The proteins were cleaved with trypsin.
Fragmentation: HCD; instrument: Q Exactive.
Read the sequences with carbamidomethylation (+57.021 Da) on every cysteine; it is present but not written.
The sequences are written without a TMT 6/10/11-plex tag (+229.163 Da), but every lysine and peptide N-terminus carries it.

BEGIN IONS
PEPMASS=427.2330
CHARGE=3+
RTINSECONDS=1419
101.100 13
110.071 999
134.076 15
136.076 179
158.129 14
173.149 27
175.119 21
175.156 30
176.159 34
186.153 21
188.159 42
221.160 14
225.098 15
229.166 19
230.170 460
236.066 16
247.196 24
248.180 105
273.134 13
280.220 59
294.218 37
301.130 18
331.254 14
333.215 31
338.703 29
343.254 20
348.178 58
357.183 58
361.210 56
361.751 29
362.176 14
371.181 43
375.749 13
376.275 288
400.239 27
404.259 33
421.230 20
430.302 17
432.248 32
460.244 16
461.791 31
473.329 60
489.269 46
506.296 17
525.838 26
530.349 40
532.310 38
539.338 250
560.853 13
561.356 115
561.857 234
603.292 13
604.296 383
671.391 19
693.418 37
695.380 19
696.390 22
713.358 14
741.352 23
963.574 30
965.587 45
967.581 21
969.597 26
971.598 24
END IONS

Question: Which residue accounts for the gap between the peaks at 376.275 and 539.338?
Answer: Delta = 163.063; match: tyrosine (Y) (residue mass 163.063).

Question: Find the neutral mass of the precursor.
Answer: The value is 1278.677 Da, the product of (m/z − 1.00728) and 3.

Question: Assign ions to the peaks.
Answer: 376.275 [y1], 539.338 [y2], 338.703 [y3^2], 460.244 [y6^2], 361.210 [b1], 432.248 [b2], 489.269 [b3], 604.296 [b4], 741.352 [b5], 371.181 [b5^2], 362.176 [b5-H2O^2], 333.215 [a1], 713.358 [a5], 421.230 [precursor-H2O^3], 273.134 [int. HY-CO], 301.130 [int. HY], 110.071 [Imm-H], 136.076 [Imm-Y], 230.170 [whole tag]

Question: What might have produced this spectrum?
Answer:
1. MAGDHYK	0.99

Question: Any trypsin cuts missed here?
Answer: No.